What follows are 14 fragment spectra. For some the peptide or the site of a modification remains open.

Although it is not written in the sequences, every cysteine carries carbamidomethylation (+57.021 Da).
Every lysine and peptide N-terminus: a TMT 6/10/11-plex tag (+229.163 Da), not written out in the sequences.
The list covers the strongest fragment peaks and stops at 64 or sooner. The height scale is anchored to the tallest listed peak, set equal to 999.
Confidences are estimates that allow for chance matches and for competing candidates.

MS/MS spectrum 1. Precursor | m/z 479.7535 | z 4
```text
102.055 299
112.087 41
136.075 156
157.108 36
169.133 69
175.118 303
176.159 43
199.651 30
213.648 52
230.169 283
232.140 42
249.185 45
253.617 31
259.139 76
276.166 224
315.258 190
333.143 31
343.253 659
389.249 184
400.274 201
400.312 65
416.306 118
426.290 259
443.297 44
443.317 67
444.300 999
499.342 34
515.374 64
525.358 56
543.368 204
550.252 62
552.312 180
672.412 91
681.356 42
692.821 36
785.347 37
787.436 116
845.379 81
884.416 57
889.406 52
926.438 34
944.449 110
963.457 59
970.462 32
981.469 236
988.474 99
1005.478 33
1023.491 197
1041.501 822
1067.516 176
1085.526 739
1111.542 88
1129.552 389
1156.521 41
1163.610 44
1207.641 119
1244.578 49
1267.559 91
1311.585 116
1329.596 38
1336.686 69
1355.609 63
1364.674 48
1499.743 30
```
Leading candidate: LTVEDPVTLEYITR and a calcium ion in place of two protons (+37.947 Da), position not fixed by the fragments
Estimated probability: 0.90
Observed mass: 1914.985 Da
Annotation: y1+ +R (175.12) | y2+ +T (276.17) | y3+ +I (389.25) | y4+ +Y (552.31) | y9+ (1129.55) | y10+ +D (1244.58) | b1+ +L (343.25) | b2+ +T (444.30) | b3+ +V (543.37) | b4+ +E (672.41) | b5+ +D (787.44) | b10+ (1364.67) | y1-H2O+ (157.11) | y2-NH3+ (259.14) | y9-H2O+ (1111.54) | y11-H2O+ (1355.61) | b2-H2O+ (426.29) | b3-H2O+ (525.36) | a1+ (315.26) | a2+ (416.31) | a3+ (515.37) | a10+ (1336.69) | Imm-E (102.06) | Imm-R-NH3 (112.09) | Imm-Y (136.08) | whole tag (230.17)

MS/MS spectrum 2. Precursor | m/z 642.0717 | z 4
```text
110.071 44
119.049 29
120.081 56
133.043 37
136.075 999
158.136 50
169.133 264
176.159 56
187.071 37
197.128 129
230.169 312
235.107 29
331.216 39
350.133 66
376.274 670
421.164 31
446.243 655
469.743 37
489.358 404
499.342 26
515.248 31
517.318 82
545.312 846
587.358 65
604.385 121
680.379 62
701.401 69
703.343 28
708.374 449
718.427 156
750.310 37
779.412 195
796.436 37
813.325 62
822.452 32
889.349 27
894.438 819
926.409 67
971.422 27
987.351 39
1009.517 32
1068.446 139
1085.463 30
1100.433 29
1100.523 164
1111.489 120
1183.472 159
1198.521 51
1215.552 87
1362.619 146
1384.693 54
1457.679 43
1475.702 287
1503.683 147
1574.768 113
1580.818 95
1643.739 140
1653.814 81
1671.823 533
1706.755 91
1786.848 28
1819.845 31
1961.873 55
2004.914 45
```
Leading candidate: TDVYADPVLFDACINDIK, carrying a calcium ion in place of two protons (+37.947 Da) at an undetermined site
Estimated probability: 0.90
Observed mass: 2564.258 Da
Annotation: y1+ +K (376.27) | y2+ +I (489.36) | y3+ +D (604.39) | y4+ +N (718.43) | y8+ (1215.55) | y9+ +F (1362.62) | y10+ +L (1475.70) | y11+ +V (1574.77) | y12+ +P (1671.82) | y13+ +D (1786.85) | b1+ +T (331.22) | b2+ +D (446.24) | b3+ +V (545.31) | b4+ +Y (708.37) | b5+ +A (779.41) | b6+ +D (894.44) | b11+ (1503.68) | b15+ (1961.87) | y3-NH3+ (587.36) | y4-NH3+ (701.40) | y8-NH3+ (1198.52) | y12-H2O+ (1653.81) | a3+ (517.32) | a4+ (680.38) | int PV-CO (169.13) | int AD (187.07) | int PV (197.13) | int YA (235.11) | int YAD (350.13) | Imm-F (120.08) | Imm-C(cam) (133.04) | Imm-Y (136.08) | whole tag (230.17)

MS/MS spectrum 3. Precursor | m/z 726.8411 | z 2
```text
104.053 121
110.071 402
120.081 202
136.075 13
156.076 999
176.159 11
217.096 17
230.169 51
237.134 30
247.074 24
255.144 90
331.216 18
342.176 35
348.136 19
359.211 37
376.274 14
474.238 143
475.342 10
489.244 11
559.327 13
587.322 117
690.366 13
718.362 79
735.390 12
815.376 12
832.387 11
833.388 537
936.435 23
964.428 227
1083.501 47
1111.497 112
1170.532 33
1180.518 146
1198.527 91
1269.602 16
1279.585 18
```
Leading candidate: EDLMDMFSVH
Estimated probability: 0.99
Explained intensity: 97% | Bond coverage: 9 of 9 | Observed mass: 1451.668 Da
Annotation: y1+ +H (156.08) | y2+ +V (255.14) | y3+ +S (342.18) | y4+ +F (489.24) | b1+ +E (359.21) | b2+ +D (474.24) | b3+ +L (587.32) | b4+ +M (718.36) | b5+ +D (833.39) | b6+ +M (964.43) | b7+ +F (1111.50) | b8+ +S (1198.53) | y2-H2O+ (237.13) | b5-H2O+ (815.38) | b8-H2O+ (1180.52) | b9-H2O+ (1279.59) | a1+ (331.22) | a3+ (559.33) | a4+ (690.37) | a6+ (936.44) | a7+ (1083.50) | a8+ (1170.53) | int MD (247.07) | Imm-M (104.05) | Imm-H (110.07) | Imm-F (120.08) | whole tag (230.17)

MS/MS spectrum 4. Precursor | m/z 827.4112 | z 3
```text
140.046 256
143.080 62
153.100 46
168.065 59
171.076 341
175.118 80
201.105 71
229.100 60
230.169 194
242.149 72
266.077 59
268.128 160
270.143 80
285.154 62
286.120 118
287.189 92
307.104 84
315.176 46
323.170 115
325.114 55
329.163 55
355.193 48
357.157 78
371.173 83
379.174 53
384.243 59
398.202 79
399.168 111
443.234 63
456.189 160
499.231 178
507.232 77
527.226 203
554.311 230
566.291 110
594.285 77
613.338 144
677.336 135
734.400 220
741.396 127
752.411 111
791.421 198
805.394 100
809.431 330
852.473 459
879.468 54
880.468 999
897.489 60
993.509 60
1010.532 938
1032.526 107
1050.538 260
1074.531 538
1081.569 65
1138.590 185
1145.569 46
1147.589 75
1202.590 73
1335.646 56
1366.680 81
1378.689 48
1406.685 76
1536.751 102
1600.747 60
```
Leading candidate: GPP[+15.9949]GPTGAP[+15.9949]GPMGAP[+15.9949]GVQGIQGM[+15.9949]R
Estimated probability: 0.75
Observed mass: 2479.212 Da
Annotation: y1+ +R (175.12) | y3+ +GM[+15.9949] (379.17) | y4+ +Q (507.23) | y6+ +GI (677.34) | y7+ +Q (805.39) | y10+ +P[+15.9949]GV (1074.53) | y11+ +A (1145.57) | y12+ +G (1202.59) | y16+ (1600.75) | b1+ +G (287.19) | b2+ +P (384.24) | b4+ +P[+15.9949]G (554.31) | b6+ +PT (752.41) | b7+ +G (809.43) | b8+ +A (880.47) | b9+ +P[+15.9949] (993.51) | b10+ +G (1050.54) | b11+ +P (1147.59) | b13+ +MG (1335.65) | b14+ +A (1406.69) | y3-CH4SO+ (315.18) | y4-CH4SO+ (443.23) | y6-CH4SO+ (613.34) | y7-CH4SO+ (741.40) | y9-CH4SO+ (897.49) | y10-CH4SO+ (1010.53) | y11-CH4SO+ (1081.57) | y12-CH4SO+ (1138.59) | y14-CH4SO+ (1366.68) | y16-CH4SO+ (1536.75) | b6-H2O+ (734.40) | b7-H2O+ (791.42) | b10-H2O+ (1032.53) | a8+ (852.47) | a14+ (1378.69) | int P[+15.9949]G-CO (143.08) | int P[+15.9949]G (171.08) | int PM-CO (201.11) | int PM (229.10) | int IQ (242.15) | int PP[+15.9949]G (268.13) | int P[+15.9949]GV (270.14) | int GVQ (285.15) | int GPM (286.12) | int PMGA (357.16) | int P[+15.9949]GVQ (398.20) | int P[+15.9949]GPM (399.17) | int P[+15.9949]GPMG (456.19) | int P[+15.9949]GPMGA (527.23) | whole tag (230.17)

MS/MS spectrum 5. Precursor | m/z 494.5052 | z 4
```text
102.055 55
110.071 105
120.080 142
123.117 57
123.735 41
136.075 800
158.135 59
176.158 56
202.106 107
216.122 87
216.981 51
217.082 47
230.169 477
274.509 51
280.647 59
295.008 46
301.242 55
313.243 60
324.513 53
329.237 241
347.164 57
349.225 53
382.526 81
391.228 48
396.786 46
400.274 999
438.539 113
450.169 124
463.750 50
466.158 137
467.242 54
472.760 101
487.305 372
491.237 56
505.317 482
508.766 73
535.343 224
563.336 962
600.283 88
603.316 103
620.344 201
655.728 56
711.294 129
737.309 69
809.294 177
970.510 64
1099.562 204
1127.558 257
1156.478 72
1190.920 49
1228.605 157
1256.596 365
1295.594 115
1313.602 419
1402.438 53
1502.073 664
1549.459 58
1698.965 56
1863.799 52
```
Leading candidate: VAYVGGLAEEVDEK with a calcium ion in place of two protons (+37.947 Da); the site is not settled
Estimated probability: 0.90
Observed mass: 1973.992 Da
Annotation: y2+ +EK (505.32) | y3+ +D (620.34) | y8++ (600.28) | y10+ +GG (1313.60) | b1+ +V (329.24) | b2+ +A (400.27) | b3+ +Y (563.34) | b9+ (1127.56) | b10+ +E (1256.60) | y2-H2O+ (487.31) | y3-NH3+ (603.32) | y10-H2O+ (1295.59) | a1+ (301.24) | a3+ (535.34) | a9+ (1099.56) | a10+ (1228.61) | Imm-E (102.06) | Imm-Y (136.08) | whole tag (230.17)

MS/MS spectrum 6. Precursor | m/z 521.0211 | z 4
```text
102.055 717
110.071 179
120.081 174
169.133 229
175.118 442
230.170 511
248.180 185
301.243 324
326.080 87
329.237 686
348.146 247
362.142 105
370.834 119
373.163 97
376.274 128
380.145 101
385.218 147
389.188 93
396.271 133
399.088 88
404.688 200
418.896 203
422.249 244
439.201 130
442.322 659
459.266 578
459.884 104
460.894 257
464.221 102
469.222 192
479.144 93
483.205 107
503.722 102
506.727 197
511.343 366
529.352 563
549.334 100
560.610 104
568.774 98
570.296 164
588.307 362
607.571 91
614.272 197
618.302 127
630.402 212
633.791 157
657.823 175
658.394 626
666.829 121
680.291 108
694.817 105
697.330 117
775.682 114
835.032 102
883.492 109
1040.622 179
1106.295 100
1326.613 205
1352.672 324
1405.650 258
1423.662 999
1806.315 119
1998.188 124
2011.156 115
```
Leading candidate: VISEPVCLSQIEGNIR with a potassium ion in place of a proton (+37.956 Da) (unlocalised)
Estimated probability: 0.90
Observed mass: 2080.055 Da
Annotation: y1+ +R (175.12) | y4+ +GNI (459.27) | y11+ (1326.61) | y12+ +P (1423.66) | b1+ +V (329.24) | b2+ +I (442.32) | b3+ +S (529.35) | b4+ +E (658.39) | y3-NH3+ (385.22) | y12-H2O+ (1405.65) | b3-H2O+ (511.34) | a1+ (301.24) | a4+ (630.40) | Imm-E (102.06) | whole tag (230.17)

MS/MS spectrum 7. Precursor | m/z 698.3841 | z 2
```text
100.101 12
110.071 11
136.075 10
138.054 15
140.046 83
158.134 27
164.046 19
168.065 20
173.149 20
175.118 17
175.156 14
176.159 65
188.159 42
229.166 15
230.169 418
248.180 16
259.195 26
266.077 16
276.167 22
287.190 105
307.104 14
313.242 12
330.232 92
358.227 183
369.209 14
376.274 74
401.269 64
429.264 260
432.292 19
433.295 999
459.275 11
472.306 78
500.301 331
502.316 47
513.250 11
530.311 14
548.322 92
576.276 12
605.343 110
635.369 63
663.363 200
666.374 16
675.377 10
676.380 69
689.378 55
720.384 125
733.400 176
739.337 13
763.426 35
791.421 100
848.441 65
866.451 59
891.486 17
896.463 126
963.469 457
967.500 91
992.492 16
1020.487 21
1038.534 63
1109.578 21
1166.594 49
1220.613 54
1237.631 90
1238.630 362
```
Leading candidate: GAAAYGAGN[+0.9840]GK
Estimated probability: 0.99
Explained intensity: 79% | Bond coverage: 10 of 10 | Observed mass: 1394.754 Da
Annotation: y1+ +K (376.27) | y2+ +G (433.30) | y3+ +N[+0.9840] (548.32) | y4+ +G (605.34) | y5+ +A (676.38) | y6+ +G (733.40) | y7+ +Y (896.46) | y8+ +A (967.50) | y9+ +A (1038.53) | y10+ +A (1109.58) | b1+ +G (287.19) | b2+ +A (358.23) | b3+ +A (429.26) | b4+ +A (500.30) | b5+ +Y (663.36) | b6+ +G (720.38) | b7+ +A (791.42) | b8+ +G (848.44) | b9+ +N[+0.9840] (963.47) | b10+ +G (1020.49) | y3-H2O+ (530.31) | a1+ (259.20) | a2+ (330.23) | a3+ (401.27) | a4+ (472.31) | a5+ (635.37) | a7+ (763.43) | a10+ (992.49) | precursor-H2O++ (689.38) | Imm-Y (136.08) | whole tag (230.17)

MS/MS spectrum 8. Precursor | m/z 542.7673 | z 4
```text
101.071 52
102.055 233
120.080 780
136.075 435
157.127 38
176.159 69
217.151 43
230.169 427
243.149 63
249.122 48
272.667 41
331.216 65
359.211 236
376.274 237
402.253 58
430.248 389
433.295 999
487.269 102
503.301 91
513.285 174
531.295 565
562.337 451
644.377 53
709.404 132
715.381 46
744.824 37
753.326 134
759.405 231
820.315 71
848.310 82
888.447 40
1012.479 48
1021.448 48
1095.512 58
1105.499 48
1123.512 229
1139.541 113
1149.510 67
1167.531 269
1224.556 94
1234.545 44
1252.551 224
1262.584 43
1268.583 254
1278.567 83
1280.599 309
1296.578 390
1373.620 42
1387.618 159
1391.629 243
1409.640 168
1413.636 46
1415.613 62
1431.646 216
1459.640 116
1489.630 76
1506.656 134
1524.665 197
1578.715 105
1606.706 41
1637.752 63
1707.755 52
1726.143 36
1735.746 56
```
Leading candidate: EATLDELQEYFEGK with a calcium ion in place of two protons (+37.947 Da) (unlocalised)
Estimated probability: 0.90
Observed mass: 2167.040 Da
Annotation: y1+ +K (376.27) | y2+ +G (433.30) | y2++ (217.15) | y3+ +E (562.34) | y4+ +F (709.40) | y8+ (1280.60) | y9+ +E (1409.64) | y10+ +D (1524.67) | y11+ +L (1637.75) | b1+ +E (359.21) | b2+ +A (430.25) | b3+ +T (531.30) | b4+ +L (644.38) | b5+ +D (759.41) | b6+ +E (888.45) | b9+ +LQE[+37.9469] (1296.58) | b10+ +Y (1459.64) | b11+ +F (1606.71) | b12+ +E (1735.75) | y3-H2O++ (272.67) | y6-H2O+ (1021.45) | y7-H2O+ (1149.51) | y8-H2O+ (1262.58) | y9-H2O+ (1391.63) | y10-H2O+ (1506.66) | b3-H2O+ (513.29) | b9-H2O+ (1278.57) | a1+ (331.22) | a2+ (402.25) | a3+ (503.30) | a9+ (1268.58) | a10+ (1431.65) | a11+ (1578.72) | a12+ (1707.76) | Imm-Q (101.07) | Imm-E (102.06) | Imm-F (120.08) | Imm-Y (136.08) | whole tag (230.17)

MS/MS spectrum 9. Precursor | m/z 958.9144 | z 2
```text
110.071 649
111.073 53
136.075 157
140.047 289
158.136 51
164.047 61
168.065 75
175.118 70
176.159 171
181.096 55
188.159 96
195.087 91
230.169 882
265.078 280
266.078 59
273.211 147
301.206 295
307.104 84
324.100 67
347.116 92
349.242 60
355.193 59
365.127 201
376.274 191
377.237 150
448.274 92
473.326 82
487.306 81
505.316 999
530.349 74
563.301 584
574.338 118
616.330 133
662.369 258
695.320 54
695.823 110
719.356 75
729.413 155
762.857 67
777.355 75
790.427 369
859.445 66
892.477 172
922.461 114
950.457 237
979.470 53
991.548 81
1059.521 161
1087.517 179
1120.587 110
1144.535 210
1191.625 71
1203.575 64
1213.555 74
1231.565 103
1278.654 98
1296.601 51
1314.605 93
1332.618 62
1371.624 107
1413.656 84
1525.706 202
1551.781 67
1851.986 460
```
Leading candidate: FADVQCHGSTGYCW
Estimated probability: 0.99
Explained intensity: 47% | Bond coverage: 12 of 13 | Observed mass: 1915.814 Da
Annotation: y2+ +CW (365.13) | b1+ +F (377.24) | b2+ +A (448.27) | b3+ +D (563.30) | b4+ +V (662.37) | b5+ +Q (790.43) | b6+ +C (950.46) | b7+ +H (1087.52) | b8+ +G (1144.54) | b9+ +S (1231.57) | b10+ +T (1332.62) | b11++ +G (695.32) | y2-H2O+ (347.12) | b9-H2O+ (1213.56) | b10-H2O+ (1314.61) | b11-H2O+ (1371.62) | a1+ (349.24) | a6+ (922.46) | a7+ (1059.52) | a9+ (1203.58) | Imm-H (110.07) | Imm-Y (136.08) | whole tag (230.17) | Imm-H iso1 (111.07)

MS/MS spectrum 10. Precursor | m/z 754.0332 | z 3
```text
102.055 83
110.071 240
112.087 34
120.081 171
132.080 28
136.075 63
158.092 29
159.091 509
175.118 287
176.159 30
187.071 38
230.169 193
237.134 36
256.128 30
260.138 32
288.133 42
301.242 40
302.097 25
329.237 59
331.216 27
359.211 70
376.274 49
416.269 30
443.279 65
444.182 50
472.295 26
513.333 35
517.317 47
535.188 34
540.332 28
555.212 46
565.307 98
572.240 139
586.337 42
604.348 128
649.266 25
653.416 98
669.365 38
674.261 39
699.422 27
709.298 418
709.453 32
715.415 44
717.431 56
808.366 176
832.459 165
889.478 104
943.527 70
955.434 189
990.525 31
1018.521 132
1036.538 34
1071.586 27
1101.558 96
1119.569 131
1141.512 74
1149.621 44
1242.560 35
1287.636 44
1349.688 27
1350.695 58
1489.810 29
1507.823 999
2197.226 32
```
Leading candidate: VSTSLDGETWFVHQN[-17.0265]GDR
Estimated probability: 0.65
Lower-ranked matches: VSTSLDGETWFVHQ[-17.0265]NGDR [0.05]
Localization is not certain.
Observed mass: 2259.078 Da
Annotation (best match): y1+ +R (175.12) | y4+ +N[-17.0265]GD (444.18) | y5+ +Q (572.24) | y6+ +H (709.30) | y7+ +V (808.37) | y8+ +F (955.43) | y9+ +W (1141.51) | y10+ +T (1242.56) | b1+ +V (329.24) | b2+ +S (416.27) | b3+ +T (517.32) | b4+ +S (604.35) | b5+ +L (717.43) | b6+ +D (832.46) | b7+ +G (889.48) | b8+ +E (1018.52) | b9+ +T (1119.57) | y1-NH3+ (158.09) | y5-NH3+ (555.21) | b4-H2O+ (586.34) | b5-H2O+ (699.42) | b9-H2O+ (1101.56) | b10-H2O+ (1287.64) | a1+ (301.24) | a8+ (990.53) | int GE (187.07) | int VH (237.13) | int TW-CO (260.14) | int TW (288.13) | int DGE (302.10) | Imm-E (102.06) | Imm-H (110.07) | Imm-R-NH3 (112.09) | Imm-F (120.08) | Imm-W (159.09) | whole tag (230.17)

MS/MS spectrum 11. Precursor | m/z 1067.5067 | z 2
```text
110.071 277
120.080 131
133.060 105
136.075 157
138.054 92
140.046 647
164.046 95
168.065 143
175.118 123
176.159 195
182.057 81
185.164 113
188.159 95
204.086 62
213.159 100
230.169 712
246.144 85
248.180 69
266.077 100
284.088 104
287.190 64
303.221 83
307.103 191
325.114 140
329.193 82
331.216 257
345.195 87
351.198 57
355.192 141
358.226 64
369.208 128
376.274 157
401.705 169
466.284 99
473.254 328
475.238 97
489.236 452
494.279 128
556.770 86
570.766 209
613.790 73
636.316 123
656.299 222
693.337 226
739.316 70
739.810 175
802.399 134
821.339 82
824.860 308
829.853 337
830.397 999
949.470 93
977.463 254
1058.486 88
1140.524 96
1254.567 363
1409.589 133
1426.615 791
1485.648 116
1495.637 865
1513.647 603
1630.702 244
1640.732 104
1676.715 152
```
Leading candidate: QDYGHFYNGDSYIVLN
Estimated probability: 0.99
Explained intensity: 58% | Bond coverage: 14 of 15 | Observed mass: 2132.999 Da
Annotation: y1+ +N (133.06) | y2+ +L (246.14) | b1+ +Q (358.23) | b2+ +D (473.25) | b3+ +Y (636.32) | b4+ +G (693.34) | b5+ +H (830.40) | b6+ +F (977.46) | b7+ +Y (1140.52) | b8+ +N (1254.57) | b9++ +G (656.30) | b10+ +D (1426.62) | b11+ +S (1513.65) | b12+ +Y (1676.72) | b10-NH3+ (1409.59) | b11-H2O+ (1495.64) | b12-H2O++ (829.85) | a5+ (802.40) | a6+ (949.47) | a11+ (1485.65) | int IV-CO (185.16) | int IV (213.16) | Imm-H (110.07) | Imm-F (120.08) | Imm-Y (136.08) | whole tag (230.17)

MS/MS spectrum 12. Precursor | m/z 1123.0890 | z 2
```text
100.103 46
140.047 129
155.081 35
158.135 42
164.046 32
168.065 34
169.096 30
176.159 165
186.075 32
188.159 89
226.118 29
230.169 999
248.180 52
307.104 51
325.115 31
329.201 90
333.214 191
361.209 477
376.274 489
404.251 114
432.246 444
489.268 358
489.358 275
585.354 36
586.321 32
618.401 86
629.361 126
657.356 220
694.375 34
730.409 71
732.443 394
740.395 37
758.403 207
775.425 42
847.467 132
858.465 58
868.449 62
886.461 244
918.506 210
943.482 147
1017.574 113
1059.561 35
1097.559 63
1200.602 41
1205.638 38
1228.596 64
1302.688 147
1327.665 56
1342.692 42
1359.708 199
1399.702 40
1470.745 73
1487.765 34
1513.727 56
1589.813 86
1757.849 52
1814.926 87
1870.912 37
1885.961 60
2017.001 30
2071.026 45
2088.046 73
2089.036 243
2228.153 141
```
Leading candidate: MAGPATQGPGMVADNELK
Estimated probability: 0.99
Explained intensity: 78% | Bond coverage: 17 of 17 | Observed mass: 2244.163 Da
Annotation: y1+ +K (376.27) | y2+ +L (489.36) | y3+ +E (618.40) | y4+ +N (732.44) | y5+ +D (847.47) | y6+ +A (918.51) | y7+ +V (1017.57) | y9+ +GM (1205.64) | y10+ +P (1302.69) | y11+ +G (1359.71) | y12+ +Q (1487.77) | b1+ +M (361.21) | b2+ +A (432.25) | b3+ +G (489.27) | b4+ +P (586.32) | b5+ +A (657.36) | b6+ +T (758.40) | b7+ +Q (886.46) | b8+ +G (943.48) | b10+ +PG (1097.56) | b11+ +M (1228.60) | b12+ +V (1327.67) | b14+ +AD (1513.73) | y11-NH3+ (1342.69) | y12-NH3+ (1470.75) | b6-H2O+ (740.40) | b7-H2O+ (868.45) | a1+ (333.21) | a2+ (404.25) | a5+ (629.36) | a6+ (730.41) | a7+ (858.47) | a11+ (1200.60) | int GP (155.08) | int PA (169.10) | int AGP (226.12) | whole tag (230.17)

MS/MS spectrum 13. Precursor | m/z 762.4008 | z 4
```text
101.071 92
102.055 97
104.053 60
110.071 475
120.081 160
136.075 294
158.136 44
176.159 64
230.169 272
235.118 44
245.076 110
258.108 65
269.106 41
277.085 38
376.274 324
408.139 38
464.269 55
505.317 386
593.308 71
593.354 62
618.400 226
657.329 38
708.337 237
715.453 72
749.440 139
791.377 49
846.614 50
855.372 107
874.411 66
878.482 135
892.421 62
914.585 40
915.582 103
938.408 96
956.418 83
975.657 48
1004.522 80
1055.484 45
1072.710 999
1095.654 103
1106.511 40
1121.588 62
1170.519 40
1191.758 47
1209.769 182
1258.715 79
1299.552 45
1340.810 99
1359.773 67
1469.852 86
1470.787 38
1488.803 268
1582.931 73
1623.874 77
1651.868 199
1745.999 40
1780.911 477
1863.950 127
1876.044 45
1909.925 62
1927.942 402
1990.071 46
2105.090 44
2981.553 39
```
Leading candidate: SFEDM[+15.9949]TVDEYLEMHPELKK picked at isotope +2
Estimated probability: 0.90
Explained intensity: 55% | Bond coverage: 16 of 18 | Observed mass: 3045.574 Da (M+2 peak)
Annotation: y1+ +K (376.27) | y3+ +LK (846.61) | y4+ +E (975.66) | y5+ +P (1072.71) | y6+ +H (1209.77) | y7+ +M (1340.81) | y8+ +E (1469.85) | y9+ +L (1582.93) | y10+ +Y (1746.00) | y12+ +DE (1990.07) | b2+ +SF (464.27) | b3+ +E (593.31) | b4+ +D (708.34) | b5+ +M[+15.9949] (855.37) | b6+ +T (956.42) | b7+ +V (1055.48) | b8+ +D (1170.52) | b9+ +E (1299.55) | y6-H2O+ (1191.76) | b5-CH4SO+ (791.38) | b6-CH4SO+ (892.42) | b6-H2O+ (938.41) | b8-CH4SO+ (1106.51) | int HP (235.12) | int ED (245.08) | int MH (269.11) | int DEY (408.14) | Imm-E (102.06) | Imm-M (104.05) | Imm-H (110.07) | Imm-F (120.08) | Imm-Y (136.08) | whole tag (230.17)

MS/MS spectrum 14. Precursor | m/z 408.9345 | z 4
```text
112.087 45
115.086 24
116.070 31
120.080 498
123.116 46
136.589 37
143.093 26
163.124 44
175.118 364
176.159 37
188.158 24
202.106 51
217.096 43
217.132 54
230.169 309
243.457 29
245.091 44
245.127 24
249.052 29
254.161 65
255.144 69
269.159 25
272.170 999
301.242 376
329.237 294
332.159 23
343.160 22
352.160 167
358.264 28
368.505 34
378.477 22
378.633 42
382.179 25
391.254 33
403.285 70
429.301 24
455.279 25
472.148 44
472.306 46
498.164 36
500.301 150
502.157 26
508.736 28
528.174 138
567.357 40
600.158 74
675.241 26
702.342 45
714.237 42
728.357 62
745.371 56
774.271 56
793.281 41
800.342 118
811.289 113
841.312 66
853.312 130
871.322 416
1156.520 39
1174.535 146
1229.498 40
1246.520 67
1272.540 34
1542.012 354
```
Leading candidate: VGNFDPFSDDPR + a calcium ion in place of two protons (+37.947 Da) (site open)
Estimated probability: 0.90
Observed mass: 1631.709 Da
Annotation: y1+ +R (175.12) | y2+ +P (272.17) | y2++ (136.59) | y6+ (774.27) | y7+ +P (871.32) | b1+ +V (329.24) | b3+ +GN (500.30) | b9+ (1246.52) | y2-H2O+ (254.16) | y2-NH3+ (255.14) | y6-H2O++ (378.63) | y7-H2O+ (853.31) | b5-NH3+ (745.37) | b9-NH3+ (1229.50) | a1+ (301.24) | a2+ (358.26) | a3+ (472.31) | int PF-CO (217.13) | int PF (245.13) | int PFS (332.16) | int PFSD[+37.9469]D (600.16) | Imm-R-NH3 (112.09) | Imm-F (120.08) | whole tag (230.17)

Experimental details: Source species: Nematostella vectensis. Protein digestion was performed with trypsin. Recorded on Q Exactive.